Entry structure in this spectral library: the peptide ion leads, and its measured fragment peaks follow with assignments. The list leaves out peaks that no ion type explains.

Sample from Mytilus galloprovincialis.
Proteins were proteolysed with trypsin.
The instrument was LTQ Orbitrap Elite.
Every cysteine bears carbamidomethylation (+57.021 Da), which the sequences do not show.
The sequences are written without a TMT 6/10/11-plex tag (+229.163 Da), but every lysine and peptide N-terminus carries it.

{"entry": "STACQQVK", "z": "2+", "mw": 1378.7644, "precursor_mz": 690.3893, "msms": {"230.170": [1000, "intact tag"], "289.207": [147, "a1"], "317.203": [266, "b1"], "376.275": [382, "y1"], "390.253": [156, "a2"], "417.154": [141, "internal-CQQ"], "418.248": [348, "b2"], "475.344": [366, "y2"], "489.287": [275, "b3"], "586.375": [102, "y3-NH3"], "603.401": [428, "y3"], "621.319": [183, "a4"], "649.317": [359, "b4"], "731.461": [129, "y4"], "777.373": [356, "b5"], "877.439": [262, "a6"], "891.488": [298, "y5"], "905.433": [924, "b6"], "962.527": [196, "y6"], "1004.505": [225, "b7"], "1379.766": [741, "prec"]}}
Chance of being right: 99%

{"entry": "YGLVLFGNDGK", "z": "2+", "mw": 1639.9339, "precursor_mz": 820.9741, "msms": {"230.170": [1000, "intact tag"], "365.238": [146, "a1"], "376.277": [55, "y1"], "393.233": [147, "b1"], "433.297": [388, "y2"], "450.256": [338, "b2"], "535.345": [261, "a3"], "548.326": [74, "y3"], "563.339": [598, "b3"], "634.414": [183, "a4"], "662.409": [520, "b4"], "702.371": [39, "y5-NH3"], "719.390": [215, "y5"], "775.492": [310, "b5"], "866.459": [290, "y6"], "922.559": [90, "b6"], "979.540": [229, "y7"], "1078.606": [95, "y8"], "1093.620": [54, "b8"], "1208.644": [136, "b9"], "1248.710": [113, "y10"]}}
Chance of being right: 99%

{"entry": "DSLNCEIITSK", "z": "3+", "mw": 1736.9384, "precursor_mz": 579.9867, "msms": {"102.055": [201, "imm(E)"], "133.043": [240, "imm(C(cam))"], "230.171": [280, "intact tag"], "376.274": [124, "y1"], "432.229": [391, "b2"], "546.343": [166, "y3-H2O"], "564.355": [765, "y3"], "659.356": [594, "b4"], "677.440": [251, "y4"], "791.389": [190, "a5"], "819.385": [285, "b5"], "948.431": [1000, "b6"]}}
Chance of being right: 99%